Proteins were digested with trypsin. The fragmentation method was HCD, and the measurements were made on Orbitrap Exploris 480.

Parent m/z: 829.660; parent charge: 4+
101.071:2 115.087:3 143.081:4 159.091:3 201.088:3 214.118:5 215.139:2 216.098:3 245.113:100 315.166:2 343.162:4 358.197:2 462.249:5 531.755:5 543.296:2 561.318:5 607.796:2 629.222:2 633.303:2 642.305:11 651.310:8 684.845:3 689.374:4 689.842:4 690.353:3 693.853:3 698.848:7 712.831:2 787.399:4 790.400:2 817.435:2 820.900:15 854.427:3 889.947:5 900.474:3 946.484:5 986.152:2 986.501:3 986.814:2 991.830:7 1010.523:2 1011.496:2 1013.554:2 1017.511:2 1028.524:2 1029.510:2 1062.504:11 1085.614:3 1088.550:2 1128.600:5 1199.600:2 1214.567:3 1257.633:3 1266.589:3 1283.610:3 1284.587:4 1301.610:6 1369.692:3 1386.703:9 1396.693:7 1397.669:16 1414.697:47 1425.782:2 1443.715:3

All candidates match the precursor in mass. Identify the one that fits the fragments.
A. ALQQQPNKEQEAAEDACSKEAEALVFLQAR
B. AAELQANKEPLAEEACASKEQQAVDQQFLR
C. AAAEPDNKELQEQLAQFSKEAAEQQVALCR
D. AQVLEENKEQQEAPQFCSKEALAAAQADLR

Candidate C. How many b and y ions does each candidate match? 1 for A, 1 for B, 16 for C and 1 for D.

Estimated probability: 99%
Assignments: 462.25 = y4; 561.32 = y5; 689.37 = y6; 817.44 = y7; 946.48 = y8; 1017.51 = y9; 1088.55 = y10; 790.40 = y14++; 854.43 = y15++; 889.95 = y16++; 1010.52 = y18++; 991.83 = y26+++; 143.08 = b2; 214.12 = b3; 343.16 = b4; 712.83 = b13++; 1414.70 = y13-H2O; 115.09 = a2; 315.17 = a4; 101.07 = Imm-Q